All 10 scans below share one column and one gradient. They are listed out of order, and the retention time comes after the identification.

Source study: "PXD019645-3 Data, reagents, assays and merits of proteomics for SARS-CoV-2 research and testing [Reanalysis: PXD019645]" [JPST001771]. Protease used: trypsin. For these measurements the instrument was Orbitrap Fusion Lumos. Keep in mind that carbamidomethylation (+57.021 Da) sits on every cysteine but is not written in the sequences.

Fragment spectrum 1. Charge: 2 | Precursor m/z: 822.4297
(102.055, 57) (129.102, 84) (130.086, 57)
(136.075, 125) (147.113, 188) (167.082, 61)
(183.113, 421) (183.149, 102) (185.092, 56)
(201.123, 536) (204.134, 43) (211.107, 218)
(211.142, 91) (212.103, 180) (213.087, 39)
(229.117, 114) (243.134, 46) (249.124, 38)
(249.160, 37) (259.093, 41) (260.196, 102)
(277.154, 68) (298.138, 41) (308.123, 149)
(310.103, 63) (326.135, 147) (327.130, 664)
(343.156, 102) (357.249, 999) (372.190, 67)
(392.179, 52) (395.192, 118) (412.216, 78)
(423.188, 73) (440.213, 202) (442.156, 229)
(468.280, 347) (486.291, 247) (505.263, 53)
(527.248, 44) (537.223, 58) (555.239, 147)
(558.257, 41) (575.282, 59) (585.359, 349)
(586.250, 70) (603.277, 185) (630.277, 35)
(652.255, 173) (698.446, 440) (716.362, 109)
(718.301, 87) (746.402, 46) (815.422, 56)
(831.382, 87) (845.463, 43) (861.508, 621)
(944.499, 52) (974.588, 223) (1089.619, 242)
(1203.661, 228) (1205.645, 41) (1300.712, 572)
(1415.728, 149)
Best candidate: EVDPNDLYIVEPLK, 99%
Fragment annotation:
  102.055 a1
  129.102 y1-H2O
  130.086 y1-NH3
  136.075 immonium Y
  147.113 y1
  183.149 int. PL-CO
  185.092 int. DP-CO
  201.123 a2
  211.107 b2-H2O
  211.142 int. PL
  212.103 int. PN
  213.087 int. DP
  229.117 b2
  249.160 int. LY-CO
  260.196 y2
  277.154 int. LY
  326.135 b3-H2O
  327.130 int. DPN
  357.249 y3
  392.179 int. DLY
  423.188 b4-H2O
  440.213 int. PNDL
  442.156 int. DPND
  468.280 y4-H2O
  486.291 y4
  505.263 int. DLYI
  527.248 a5
  537.223 b5-H2O
  555.239 b5
  585.359 y5
  603.277 int. PNDLY
  652.255 b6-H2O
  698.446 y6
  716.362 int. PNDLYI
  861.508 y7
  974.588 y8
  1089.619 y9
  1203.661 y10
  1300.712 y11
  1415.728 y12
Eluted at 13.9 min

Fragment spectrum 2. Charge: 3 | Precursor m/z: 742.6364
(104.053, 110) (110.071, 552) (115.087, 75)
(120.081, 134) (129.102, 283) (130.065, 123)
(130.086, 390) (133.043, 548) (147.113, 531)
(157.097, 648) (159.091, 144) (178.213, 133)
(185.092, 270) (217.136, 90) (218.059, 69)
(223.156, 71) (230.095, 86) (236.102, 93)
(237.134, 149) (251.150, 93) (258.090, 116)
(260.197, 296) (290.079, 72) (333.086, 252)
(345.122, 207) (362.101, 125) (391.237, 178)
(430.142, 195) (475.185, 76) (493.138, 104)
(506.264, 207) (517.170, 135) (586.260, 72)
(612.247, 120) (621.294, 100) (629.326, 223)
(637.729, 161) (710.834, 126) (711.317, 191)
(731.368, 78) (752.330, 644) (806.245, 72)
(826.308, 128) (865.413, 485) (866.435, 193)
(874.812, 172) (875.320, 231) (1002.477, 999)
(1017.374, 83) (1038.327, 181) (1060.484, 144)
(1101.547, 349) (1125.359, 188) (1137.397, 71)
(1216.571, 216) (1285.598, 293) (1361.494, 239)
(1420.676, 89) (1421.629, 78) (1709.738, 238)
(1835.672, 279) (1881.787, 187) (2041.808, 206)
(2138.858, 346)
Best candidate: SPCGDCEGFDVHIMDDMIK, 99%
Fragment annotation:
  104.053 immonium M
  110.071 immonium H
  120.081 immonium F
  129.102 y1-H2O
  130.086 y1-NH3
  133.043 immonium C(cam)
  147.113 y1
  157.097 a2
  185.092 b2
  218.059 int. CG
  223.156 int. HI-CO
  230.095 int. PC-CO
  237.134 int. VH
  251.150 int. HI
  258.090 int. PC
  260.197 y2
  290.079 int. CE
  333.086 int. CGD
  345.122 b3
  362.101 int. MDD
  391.237 y3
  430.142 int. PCGD
  475.185 int. IMDD
  506.264 y4
  517.170 b5
  621.294 y5
  710.834 y12^2
  752.330 y6
  806.245 b7
  865.413 y7
  1002.477 y8
  1101.547 y9
  1125.359 b10
  1216.571 y10
  1361.494 b12
  1420.676 y12
  1709.738 y14
  1835.672 b16
  1881.787 y16
  2041.808 y17
  2138.858 y18
Eluted at 13.1 min

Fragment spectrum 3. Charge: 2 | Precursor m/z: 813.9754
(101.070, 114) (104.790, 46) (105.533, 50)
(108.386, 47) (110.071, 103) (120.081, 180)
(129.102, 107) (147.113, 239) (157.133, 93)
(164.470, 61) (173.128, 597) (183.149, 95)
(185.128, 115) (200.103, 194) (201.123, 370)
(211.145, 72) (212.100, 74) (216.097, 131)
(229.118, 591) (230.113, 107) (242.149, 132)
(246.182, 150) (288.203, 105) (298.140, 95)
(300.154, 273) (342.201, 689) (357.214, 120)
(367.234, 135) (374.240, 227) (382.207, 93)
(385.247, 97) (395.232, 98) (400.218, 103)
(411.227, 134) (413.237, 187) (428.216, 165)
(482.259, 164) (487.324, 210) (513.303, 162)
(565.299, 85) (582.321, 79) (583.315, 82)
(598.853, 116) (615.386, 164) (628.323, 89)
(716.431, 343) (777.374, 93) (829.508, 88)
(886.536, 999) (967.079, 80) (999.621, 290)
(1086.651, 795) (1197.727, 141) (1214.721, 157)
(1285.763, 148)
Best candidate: LDLAQSLGLTQLQVK, 99%
Fragment annotation:
  101.070 immonium Q
  129.102 y1-H2O
  147.113 y1
  157.133 int. LA-CO
  185.128 int. LA
  200.103 int. AQ
  201.123 a2
  216.097 int. QS
  229.118 b2
  230.113 int. TQ
  242.149 int. QL
  246.182 y2
  300.154 int. DLA
  342.201 b3
  357.214 y3-NH3
  374.240 y3
  385.247 a4
  395.232 b4-H2O
  400.218 int. LAQS
  413.237 b4
  428.216 int. DLAQ
  487.324 y4
  598.853 y11-H2O^2
  615.386 y5
  628.323 b6
  716.431 y6
  829.508 y7
  886.536 y8
  999.621 y9
  1086.651 y10
  1214.721 y11
Eluted at 15.2 min

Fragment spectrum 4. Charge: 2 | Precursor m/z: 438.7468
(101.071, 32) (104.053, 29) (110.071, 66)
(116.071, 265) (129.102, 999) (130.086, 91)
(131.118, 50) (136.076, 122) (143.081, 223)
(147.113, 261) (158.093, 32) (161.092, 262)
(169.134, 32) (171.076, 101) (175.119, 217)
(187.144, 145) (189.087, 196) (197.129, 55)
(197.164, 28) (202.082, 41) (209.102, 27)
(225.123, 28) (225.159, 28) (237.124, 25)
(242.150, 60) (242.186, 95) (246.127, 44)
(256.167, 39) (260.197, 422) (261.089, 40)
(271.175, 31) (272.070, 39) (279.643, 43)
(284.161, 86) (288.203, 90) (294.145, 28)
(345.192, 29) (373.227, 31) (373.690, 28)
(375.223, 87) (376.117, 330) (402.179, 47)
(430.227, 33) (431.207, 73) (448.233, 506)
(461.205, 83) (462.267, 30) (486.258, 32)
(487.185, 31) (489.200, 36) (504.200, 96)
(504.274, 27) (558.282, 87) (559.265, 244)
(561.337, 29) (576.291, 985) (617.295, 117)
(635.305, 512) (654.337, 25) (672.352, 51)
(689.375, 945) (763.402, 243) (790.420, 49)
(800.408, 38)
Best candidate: LKMEDIK, 99%
Fragment annotation:
  104.053 immonium M
  129.102 y1-H2O
  130.086 y1-NH3
  147.113 y1
  225.159 b2-NH3
  242.186 b2
  260.197 y2
  373.227 b3
  373.690 y6-NH3^2
  375.223 y3
  376.117 int. MED
  486.258 y4-H2O
  489.200 int. MEDI
  617.295 b5
  635.305 y5
  763.402 y6
Apparently also in the isolation window: STLQCIR, 2+, precursor 439.23. Ions: y1 175.119, b2 189.087, y2 288.203, b4 430.227, y3 448.233, y4 576.291, y5 689.375, y6 790.420
Eluted at 4.9 min

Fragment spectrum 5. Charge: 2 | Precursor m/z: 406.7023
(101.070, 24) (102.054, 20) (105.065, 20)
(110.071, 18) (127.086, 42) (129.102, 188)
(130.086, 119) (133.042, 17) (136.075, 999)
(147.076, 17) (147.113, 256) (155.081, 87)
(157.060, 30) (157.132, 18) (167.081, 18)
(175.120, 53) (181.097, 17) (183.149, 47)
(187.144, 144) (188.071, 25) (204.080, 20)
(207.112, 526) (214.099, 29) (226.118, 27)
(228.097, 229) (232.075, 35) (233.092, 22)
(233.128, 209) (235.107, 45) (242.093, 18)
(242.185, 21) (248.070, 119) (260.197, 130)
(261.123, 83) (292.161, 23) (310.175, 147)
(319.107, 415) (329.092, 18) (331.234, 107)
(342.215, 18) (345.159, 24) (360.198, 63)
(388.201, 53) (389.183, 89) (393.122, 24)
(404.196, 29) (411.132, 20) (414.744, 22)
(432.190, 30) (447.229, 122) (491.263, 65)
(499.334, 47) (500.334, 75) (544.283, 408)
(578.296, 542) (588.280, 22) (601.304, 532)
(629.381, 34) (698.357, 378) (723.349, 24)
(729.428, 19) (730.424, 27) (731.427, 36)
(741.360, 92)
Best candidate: AYSCALK, 99%
Fragment annotation:
  129.102 y1-H2O
  130.086 y1-NH3
  133.042 immonium C(cam)
  136.075 immonium Y
  147.113 y1
  204.080 int. CA-CO
  207.112 a2
  232.075 int. CA
  235.107 b2
  242.185 y2-H2O
  248.070 int. SC
  260.197 y2
  319.107 int. SCA
  331.234 y3
  345.159 int. CAL
  393.122 int. YSC-H2O
  411.132 int. YSC
  432.190 int. SCAL
  491.263 y4
  578.296 y5
  723.349 y6-H2O
  741.360 y6
Eluted at 4.1 min

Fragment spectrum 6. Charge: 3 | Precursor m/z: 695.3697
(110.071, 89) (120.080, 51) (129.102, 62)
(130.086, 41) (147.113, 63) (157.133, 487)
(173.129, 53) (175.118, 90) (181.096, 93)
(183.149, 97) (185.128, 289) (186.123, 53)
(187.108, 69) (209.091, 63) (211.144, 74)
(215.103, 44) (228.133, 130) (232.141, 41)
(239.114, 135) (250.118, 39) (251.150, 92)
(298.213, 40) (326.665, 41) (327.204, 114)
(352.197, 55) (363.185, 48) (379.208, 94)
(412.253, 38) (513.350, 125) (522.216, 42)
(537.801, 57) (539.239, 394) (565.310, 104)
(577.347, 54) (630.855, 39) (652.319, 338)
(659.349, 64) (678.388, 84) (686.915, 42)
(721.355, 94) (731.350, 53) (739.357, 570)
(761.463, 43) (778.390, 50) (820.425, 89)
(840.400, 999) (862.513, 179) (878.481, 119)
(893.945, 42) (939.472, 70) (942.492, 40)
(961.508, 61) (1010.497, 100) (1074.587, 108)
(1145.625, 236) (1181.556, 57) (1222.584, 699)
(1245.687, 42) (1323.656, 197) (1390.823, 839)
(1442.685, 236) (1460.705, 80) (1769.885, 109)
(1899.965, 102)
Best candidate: ALLNVIHTPDAVTSLCFGR, 99%
Fragment annotation:
  110.071 immonium H
  120.080 immonium F
  157.133 a2
  175.118 y1
  185.128 b2
  228.133 int. LN
  232.141 y2
  239.114 int. HT
  251.150 int. IH
  298.213 b3
  326.665 y5^2
  327.204 int. LNV
  352.197 int. IHT
  379.208 y3
  412.253 b4
  522.216 y4-NH3
  537.801 b10^2
  539.239 y4
  652.319 y5
  721.355 y6-H2O
  739.357 y6
  761.463 b7
  778.390 y14-H2O^2
  840.400 y7
  862.513 b8
  893.945 y16^2
  939.472 y8
  1010.497 y9
  1074.587 b10
  1145.625 b11
  1222.584 y11
  1323.656 y12
  1442.685 y13-H2O
  1460.705 y13
  1769.885 y16-NH3
  1899.965 y17
Eluted at 13.6 min

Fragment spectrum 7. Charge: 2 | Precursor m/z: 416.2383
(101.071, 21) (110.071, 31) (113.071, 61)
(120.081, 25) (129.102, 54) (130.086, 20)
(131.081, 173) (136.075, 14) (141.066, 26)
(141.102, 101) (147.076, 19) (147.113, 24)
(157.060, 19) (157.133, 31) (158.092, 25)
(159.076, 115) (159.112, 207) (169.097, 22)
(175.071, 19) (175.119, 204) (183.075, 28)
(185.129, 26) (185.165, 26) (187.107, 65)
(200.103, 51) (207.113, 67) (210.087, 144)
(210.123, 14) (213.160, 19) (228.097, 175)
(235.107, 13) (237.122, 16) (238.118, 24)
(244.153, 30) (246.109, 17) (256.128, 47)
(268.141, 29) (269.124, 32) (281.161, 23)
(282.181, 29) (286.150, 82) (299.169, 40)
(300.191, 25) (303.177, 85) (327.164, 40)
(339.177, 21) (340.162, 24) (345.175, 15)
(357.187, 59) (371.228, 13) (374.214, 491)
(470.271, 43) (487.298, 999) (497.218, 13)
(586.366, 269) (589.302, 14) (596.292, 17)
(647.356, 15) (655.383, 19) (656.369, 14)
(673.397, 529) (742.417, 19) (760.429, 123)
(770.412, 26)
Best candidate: ASSVLAQR, 99%
Fragment annotation:
  101.071 immonium Q
  131.081 a2
  141.066 b2-H2O
  147.076 int. SS-CO
  157.060 int. SS-H2O
  157.133 int. LA-CO
  158.092 y1-NH3
  159.076 b2
  159.112 int. SV-CO
  169.097 int. SV-H2O
  175.071 int. SS
  175.119 y1
  185.129 int. LA
  185.165 int. VL-CO
  187.107 int. SV
  200.103 int. AQ
  213.160 int. VL
  228.097 b3-H2O
  244.153 y4^2
  246.109 b3
  282.181 int. SVL-H2O
  286.150 y2-NH3
  300.191 int. SVL
  303.177 y2
  327.164 b4-H2O
  345.175 b4
  357.187 y3-NH3
  371.228 int. SVLA
  374.214 y3
  470.271 y4-NH3
  487.298 y4
  586.366 y5
  655.383 y6-H2O
  656.369 y6-NH3
  673.397 y6
  742.417 y7-H2O
  760.429 y7
Eluted at 3.9 min

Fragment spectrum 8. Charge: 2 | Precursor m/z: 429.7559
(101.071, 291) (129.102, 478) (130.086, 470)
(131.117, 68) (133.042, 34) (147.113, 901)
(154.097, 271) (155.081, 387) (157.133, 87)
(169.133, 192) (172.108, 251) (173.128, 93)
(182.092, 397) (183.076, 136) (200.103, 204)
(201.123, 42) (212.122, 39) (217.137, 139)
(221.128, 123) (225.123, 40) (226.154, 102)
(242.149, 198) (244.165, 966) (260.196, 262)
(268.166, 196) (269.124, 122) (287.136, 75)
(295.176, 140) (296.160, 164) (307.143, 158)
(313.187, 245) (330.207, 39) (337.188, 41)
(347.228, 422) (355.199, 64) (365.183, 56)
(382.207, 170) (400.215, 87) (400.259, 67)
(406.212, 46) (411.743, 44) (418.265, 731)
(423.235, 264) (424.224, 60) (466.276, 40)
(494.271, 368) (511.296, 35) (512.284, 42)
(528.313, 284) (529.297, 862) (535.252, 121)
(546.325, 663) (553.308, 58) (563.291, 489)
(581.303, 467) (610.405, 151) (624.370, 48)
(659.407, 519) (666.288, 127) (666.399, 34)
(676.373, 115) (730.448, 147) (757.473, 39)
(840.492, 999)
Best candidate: QAIQASIK, 99%
Fragment annotation:
  101.071 a1
  129.102 y1-H2O
  130.086 y1-NH3
  147.113 y1
  172.108 a2
  182.092 b2-H2O
  183.076 b2-NH3
  200.103 b2
  201.123 y4-NH3^2
  242.149 int. IQ
  260.196 y2
  269.124 int. QAS-H2O
  287.136 int. QAS
  295.176 b3-H2O
  296.160 b3-NH3
  313.187 b3
  330.207 y6^2
  347.228 y3
  400.215 int. IQAS
  400.259 y4-H2O
  418.265 y4
  423.235 b4-H2O
  494.271 b5-H2O
  512.284 b5
  528.313 y5-H2O
  529.297 y5-NH3
  546.325 y5
  581.303 b6-H2O
  659.407 y6
  730.448 y7
Eluted at 4.9 min

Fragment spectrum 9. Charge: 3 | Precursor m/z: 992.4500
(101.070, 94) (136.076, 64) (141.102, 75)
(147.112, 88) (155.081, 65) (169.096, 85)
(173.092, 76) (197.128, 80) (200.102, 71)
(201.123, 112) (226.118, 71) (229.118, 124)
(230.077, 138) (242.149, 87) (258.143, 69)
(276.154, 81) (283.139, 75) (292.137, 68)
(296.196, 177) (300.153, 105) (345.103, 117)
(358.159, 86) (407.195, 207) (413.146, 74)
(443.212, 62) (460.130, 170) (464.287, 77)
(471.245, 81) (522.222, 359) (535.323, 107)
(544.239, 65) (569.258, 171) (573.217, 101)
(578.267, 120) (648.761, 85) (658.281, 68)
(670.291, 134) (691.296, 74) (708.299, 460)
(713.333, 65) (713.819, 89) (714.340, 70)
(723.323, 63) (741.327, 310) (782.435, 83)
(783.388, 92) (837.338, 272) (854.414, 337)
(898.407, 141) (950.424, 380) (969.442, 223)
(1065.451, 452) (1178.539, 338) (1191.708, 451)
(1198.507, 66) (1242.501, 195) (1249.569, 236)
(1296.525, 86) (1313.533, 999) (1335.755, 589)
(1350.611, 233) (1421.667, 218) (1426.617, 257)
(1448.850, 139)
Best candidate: APGHSQYLDNDDLQATALDLEWDMEK, 99%
Fragment annotation:
  101.070 immonium Q
  136.076 immonium Y
  141.102 a2
  147.112 y1
  155.081 int. PG
  169.096 b2
  173.092 int. AT
  200.102 int. QA
  201.123 int. LD-CO
  226.118 b3
  229.118 int. LD
  230.077 int. DN
  242.149 int. LQ
  258.143 y2-H2O
  276.154 y2
  292.137 int. PGH
  300.153 int. ALD
  345.103 int. DND
  358.159 int. DLE
  407.195 y3
  460.130 int. DNDD
  471.245 int. LDLE
  522.222 y4
  544.239 int. DLEW
  578.267 b6
  648.761 b12-NH3^2
  670.291 int. PGHSQY
  708.299 y5
  713.333 a7
  713.819 b13^2
  723.323 b7-H2O
  741.327 b7
  837.338 y6
  854.414 b8
  950.424 y7
  969.442 b9
  1065.451 y8
  1178.539 y9
  1198.507 b11
  1249.569 y10
  1313.533 b12
  1350.611 y11
  1421.667 y12
  1426.617 b13
Eluted at 14.1 min

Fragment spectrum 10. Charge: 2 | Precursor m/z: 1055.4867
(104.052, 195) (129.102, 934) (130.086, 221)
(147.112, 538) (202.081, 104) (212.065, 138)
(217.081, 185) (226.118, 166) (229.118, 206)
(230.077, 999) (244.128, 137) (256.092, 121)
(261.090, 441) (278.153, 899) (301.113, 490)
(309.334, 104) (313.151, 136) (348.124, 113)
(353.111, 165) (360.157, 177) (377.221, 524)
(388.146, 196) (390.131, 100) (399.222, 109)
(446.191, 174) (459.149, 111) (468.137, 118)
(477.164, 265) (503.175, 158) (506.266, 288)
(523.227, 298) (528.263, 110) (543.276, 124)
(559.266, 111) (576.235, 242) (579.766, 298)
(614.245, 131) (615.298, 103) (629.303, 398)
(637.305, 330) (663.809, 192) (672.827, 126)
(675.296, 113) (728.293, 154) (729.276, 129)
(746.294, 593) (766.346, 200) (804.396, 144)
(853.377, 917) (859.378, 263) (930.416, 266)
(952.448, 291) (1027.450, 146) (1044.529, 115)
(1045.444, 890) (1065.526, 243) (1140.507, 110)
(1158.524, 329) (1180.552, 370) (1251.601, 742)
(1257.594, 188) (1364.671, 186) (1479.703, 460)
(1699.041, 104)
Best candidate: DNASDKDLADLVSEMEVMK, 99%
Fragment annotation:
  104.052 immonium M
  129.102 y1-H2O
  130.086 y1-NH3
  147.112 y1
  202.081 a2
  212.065 b2-H2O
  217.081 int. SE
  229.118 int. DL
  230.077 b2
  244.128 int. DK
  261.090 int. EM
  278.153 y2
  301.113 b3
  348.124 int. SEM
  360.157 int. MEV
  377.221 y3
  388.146 b4
  390.131 int. EME
  399.222 int. ADLV
  446.191 int. SDKD
  477.164 int. SEME
  503.175 b5
  506.266 y4
  523.227 b10^2
  579.766 b11^2
  614.245 b6-NH3
  629.303 b12^2
  637.305 y5
  663.809 b13-H2O^2
  729.276 b7-NH3
  746.294 b7
  766.346 y6
  804.396 y14^2
  853.377 y7
  859.378 b8
  930.416 b9
  952.448 y8
  1045.444 b10
  1065.526 y9
  1140.507 b11-H2O
  1158.524 b11
  1180.552 y10
  1251.601 y11
  1257.594 b12
  1364.671 y12
  1479.703 y13
Eluted at 15.5 min